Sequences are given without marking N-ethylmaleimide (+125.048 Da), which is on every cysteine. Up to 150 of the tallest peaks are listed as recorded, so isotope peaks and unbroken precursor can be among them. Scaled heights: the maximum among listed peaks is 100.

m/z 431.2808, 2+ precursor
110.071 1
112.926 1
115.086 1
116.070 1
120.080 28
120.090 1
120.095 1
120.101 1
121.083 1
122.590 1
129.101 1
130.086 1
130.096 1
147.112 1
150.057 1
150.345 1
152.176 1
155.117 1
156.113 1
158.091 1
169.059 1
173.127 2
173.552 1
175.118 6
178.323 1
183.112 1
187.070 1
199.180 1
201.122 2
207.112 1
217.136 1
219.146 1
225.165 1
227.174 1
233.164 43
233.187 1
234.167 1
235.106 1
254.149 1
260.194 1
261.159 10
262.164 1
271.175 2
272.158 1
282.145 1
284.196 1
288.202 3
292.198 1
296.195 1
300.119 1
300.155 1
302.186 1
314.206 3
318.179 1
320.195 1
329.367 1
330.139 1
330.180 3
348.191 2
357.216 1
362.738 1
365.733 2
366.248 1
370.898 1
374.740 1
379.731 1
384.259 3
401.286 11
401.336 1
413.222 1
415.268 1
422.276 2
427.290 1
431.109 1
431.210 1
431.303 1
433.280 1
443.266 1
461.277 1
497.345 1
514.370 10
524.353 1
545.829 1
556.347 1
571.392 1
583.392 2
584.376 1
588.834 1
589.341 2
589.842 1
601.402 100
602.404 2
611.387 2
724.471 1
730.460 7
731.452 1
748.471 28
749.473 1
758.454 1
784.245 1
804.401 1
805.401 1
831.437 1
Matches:
1. LFSILLR	85%
2. LFSLLLR	10%
The I/L forms fit the peaks equally well.
Mods: none
Calculated mass: 860.5484 Da
Mass error: -1.5 ppm
Bond coverage: 6 of 6
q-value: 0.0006
Precursor neutral mass: 860.547 Da
Residues whose order the peaks leave open: none
Ion assignments (best match): [(175.118, "y1"), (288.202, "y2"), (401.286, "y3"), (514.370, "y4"), (601.402, "y5"), (748.471, "y6"), (374.740, "y6++"), (261.159, "b2"), (348.191, "b3"), (461.277, "b4"), (158.091, "y1-NH3"), (271.175, "y2-NH3"), (384.259, "y3-NH3"), (497.345, "y4-NH3"), (583.392, "y5-H2O"), (584.376, "y5-NH3"), (292.198, "y5-H2O++"), (730.460, "y6-H2O"), (365.733, "y6-H2O++"), (330.180, "b3-H2O"), (443.266, "b4-H2O"), (556.347, "b5-H2O"), (233.164, "a2"), (320.195, "a3"), (433.280, "a4"), (422.276, "prec-H2O++"), (173.127, "internal SI-CO"), (183.112, "internal SI-H2O"), (199.180, "internal IL-CO"), (201.122, "internal SI"), (207.112, "internal FS-CO"), (227.174, "internal IL"), (235.106, "internal FS"), (296.195, "internal SIL-H2O"), (314.206, "internal SIL"), (427.290, "internal SILL"), (120.080, "Imm-F"), (234.167, "a2 isotope"), (262.164, "b2 isotope"), (602.404, "y5 isotope"), (749.473, "y6 isotope")]

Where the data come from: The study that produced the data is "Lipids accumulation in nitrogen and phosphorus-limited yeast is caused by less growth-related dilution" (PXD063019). Species in the dataset: Yarrowia lipolytica and Rhodotorula toruloides. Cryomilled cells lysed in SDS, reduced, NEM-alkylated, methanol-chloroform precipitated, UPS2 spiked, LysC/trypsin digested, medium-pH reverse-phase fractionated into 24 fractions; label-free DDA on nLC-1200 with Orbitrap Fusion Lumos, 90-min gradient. Sample details: strain: IFO0880; material: cells; method: label-free data-dependent acquisition, Orbitrap Fusion Lumos. The proteins underwent trypsin digestion. These are HCD spectra.